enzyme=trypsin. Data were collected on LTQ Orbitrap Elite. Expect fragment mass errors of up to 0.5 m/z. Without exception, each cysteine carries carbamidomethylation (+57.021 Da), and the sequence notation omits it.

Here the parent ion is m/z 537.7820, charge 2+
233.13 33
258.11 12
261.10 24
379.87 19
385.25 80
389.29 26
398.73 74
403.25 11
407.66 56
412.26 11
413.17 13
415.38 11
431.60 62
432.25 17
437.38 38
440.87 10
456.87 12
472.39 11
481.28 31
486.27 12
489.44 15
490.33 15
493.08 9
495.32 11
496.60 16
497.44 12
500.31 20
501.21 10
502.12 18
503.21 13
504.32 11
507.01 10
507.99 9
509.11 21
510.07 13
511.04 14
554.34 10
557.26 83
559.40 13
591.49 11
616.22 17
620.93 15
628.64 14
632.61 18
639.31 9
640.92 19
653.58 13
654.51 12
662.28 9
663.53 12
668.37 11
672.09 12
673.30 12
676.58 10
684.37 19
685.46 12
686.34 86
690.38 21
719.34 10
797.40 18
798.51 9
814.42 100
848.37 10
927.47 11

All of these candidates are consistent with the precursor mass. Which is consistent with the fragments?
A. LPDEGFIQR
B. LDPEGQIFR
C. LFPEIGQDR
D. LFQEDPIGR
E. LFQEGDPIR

E; LFQEGDPIR.

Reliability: 0.99
Ion assignments:
a2: 233.13
b2: 261.10
y3: 385.25
b3: 389.29
y7(2+): 407.66
y8(2+): 481.28
y4: 500.31
y5: 557.26
y6-H2O: 668.37
b6-NH3: 673.30
y6: 686.34
b6: 690.38
y7-NH3: 797.40
y7-NH3 13C: 798.51
y7: 814.42